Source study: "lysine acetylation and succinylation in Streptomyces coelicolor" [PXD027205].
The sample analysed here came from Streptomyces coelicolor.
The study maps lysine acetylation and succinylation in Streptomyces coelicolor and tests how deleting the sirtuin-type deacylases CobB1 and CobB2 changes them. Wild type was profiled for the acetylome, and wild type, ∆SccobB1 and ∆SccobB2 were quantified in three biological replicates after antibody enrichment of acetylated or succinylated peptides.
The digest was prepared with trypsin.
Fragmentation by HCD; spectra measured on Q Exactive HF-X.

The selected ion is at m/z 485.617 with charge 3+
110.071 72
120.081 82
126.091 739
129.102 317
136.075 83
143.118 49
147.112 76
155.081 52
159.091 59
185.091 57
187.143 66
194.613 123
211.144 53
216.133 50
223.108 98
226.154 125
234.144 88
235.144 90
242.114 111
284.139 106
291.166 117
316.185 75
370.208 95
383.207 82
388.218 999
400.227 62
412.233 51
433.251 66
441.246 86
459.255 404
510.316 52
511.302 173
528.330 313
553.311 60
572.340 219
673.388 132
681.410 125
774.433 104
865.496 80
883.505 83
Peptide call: KPWVK[+42.0106]TTLAPGSK 99%
Explained intensity: 82%
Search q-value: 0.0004
Observed mass: 1453.829 Da
Order taken from the database: K1-P2
Annotation: 147.112 (y1+ +K); 234.144 (y2+ +S); 291.166 (y3+ +G); 388.218 (y4+ +P); 194.613 (y4++); 459.255 (y5+ +A); 572.340 (y6+ +L); 673.388 (y7+ +T); 774.433 (y8+ +T); 226.154 (b2+ +KP); 412.233 (b3+ +W); 511.302 (b4+ +V); 681.410 (b5+ +K[+42.0106]); 883.505 (b7+ +TT); 129.102 (y1-H2O+); 216.133 (y2-H2O+); 370.208 (y4-H2O+); 441.246 (y5-H2O+); 865.496 (b7-H2O+); 433.251 (b7-H2O++); 155.081 (internal PG); 242.114 (internal PGS); 284.139 (internal PW); 316.185 (internal TTL); 383.207 (internal PWV); 553.311 (internal PWVK[+42.0106]); 126.091 (Imm-K(ac)-NH3); 143.118 (Imm-K(ac)); 159.091 (Imm-W)